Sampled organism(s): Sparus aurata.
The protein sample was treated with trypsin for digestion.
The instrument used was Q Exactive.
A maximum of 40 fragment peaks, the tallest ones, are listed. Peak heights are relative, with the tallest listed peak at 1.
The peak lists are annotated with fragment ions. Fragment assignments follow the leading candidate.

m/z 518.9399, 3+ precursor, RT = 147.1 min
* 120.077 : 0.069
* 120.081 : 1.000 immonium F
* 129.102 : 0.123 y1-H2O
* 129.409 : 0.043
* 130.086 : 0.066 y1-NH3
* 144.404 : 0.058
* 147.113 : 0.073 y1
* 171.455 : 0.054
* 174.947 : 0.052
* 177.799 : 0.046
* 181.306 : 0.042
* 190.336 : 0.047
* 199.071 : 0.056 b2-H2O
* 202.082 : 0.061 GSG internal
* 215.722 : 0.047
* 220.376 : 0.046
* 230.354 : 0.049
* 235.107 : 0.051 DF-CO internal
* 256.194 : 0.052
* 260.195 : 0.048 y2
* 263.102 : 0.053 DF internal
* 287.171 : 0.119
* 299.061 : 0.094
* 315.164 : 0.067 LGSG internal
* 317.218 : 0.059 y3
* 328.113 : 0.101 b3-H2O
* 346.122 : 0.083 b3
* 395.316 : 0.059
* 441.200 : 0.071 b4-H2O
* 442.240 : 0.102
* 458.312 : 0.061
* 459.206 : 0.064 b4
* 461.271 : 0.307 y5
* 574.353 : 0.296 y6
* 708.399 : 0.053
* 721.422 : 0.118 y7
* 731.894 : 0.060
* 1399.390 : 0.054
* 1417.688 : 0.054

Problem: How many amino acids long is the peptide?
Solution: Residues: 14.

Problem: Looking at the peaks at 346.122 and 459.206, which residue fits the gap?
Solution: Observed 113.084, residue mass 113.084, matched to leucine or isoleucine (L/I).

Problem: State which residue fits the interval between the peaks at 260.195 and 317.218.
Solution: For a gap of 57.023, the match is glycine (G), with residue mass 57.021.

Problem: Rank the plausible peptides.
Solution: ESEIIDFFLGSGLK
Match confidence: 0.99
Other candidates: none in contention

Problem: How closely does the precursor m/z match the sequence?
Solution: Theoretical m/z 518.9399; mass error +0.1 ppm.

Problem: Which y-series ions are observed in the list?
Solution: y1, y2, y3, y5, y6 and y7.